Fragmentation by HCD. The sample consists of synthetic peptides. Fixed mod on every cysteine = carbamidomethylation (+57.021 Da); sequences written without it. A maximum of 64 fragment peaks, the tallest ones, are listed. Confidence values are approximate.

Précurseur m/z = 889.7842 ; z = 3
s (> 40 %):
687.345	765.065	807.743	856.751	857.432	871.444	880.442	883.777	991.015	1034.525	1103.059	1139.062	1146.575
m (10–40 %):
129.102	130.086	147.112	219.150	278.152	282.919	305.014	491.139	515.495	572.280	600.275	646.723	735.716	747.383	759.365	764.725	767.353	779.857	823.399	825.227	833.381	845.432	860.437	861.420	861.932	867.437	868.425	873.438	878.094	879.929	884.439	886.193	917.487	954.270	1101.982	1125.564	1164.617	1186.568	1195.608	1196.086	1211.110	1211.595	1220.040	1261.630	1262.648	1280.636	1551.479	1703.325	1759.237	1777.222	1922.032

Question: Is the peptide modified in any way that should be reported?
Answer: No reportable modification.

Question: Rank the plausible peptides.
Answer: VFESHSFNSILNQPTRYQQIMK (prob. 0.99)

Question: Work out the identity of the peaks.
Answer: 129.102 y1-H2O; 130.086 y1-NH3; 147.112 y1; 219.150 a2; 278.152 y2; 572.280 a5; 600.275 b5; 764.725 y19(3+); 765.065 y19(3+) isotope; 856.751 y21(3+); 883.777 precursor-H2O(3+); 917.487 y15(2+); 991.015 y16(2+); 1034.525 y17(2+); 1103.059 y18(2+); 1139.062 b19(2+); 1146.575 y19(2+); 1164.617 y9; 1195.608 b20(2+); 1211.110 y20(2+); 1261.630 b11